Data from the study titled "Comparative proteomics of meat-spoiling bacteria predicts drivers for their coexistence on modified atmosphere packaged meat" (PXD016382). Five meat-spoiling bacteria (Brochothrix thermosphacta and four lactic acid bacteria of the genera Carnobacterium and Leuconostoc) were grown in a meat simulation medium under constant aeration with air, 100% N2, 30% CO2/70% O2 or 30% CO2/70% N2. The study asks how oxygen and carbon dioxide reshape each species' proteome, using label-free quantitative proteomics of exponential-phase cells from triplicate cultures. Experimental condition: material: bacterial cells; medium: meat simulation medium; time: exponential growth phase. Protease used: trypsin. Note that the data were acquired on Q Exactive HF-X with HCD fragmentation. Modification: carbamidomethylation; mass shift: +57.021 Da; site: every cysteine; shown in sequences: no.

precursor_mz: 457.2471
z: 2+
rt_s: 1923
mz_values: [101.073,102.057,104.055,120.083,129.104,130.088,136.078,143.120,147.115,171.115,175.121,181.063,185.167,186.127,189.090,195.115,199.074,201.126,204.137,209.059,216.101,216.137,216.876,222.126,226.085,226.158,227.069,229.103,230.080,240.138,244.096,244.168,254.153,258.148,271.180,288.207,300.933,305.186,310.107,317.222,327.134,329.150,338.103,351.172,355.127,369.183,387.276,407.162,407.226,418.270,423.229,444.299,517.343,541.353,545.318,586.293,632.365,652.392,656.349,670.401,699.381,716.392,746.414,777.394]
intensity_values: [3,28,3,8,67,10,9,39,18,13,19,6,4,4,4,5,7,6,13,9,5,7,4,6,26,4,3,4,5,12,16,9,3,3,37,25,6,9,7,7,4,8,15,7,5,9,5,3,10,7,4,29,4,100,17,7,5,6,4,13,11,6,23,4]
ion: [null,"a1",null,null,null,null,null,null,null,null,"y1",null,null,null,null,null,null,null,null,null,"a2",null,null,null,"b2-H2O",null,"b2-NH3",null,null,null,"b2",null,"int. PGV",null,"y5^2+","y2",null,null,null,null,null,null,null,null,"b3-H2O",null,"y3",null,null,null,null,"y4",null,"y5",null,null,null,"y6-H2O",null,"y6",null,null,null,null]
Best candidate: ENEPGVLR [secure]
Precursor mass error: +14.4 ppm; Intensity explained: 41%; Neutral mass: 912.480 Da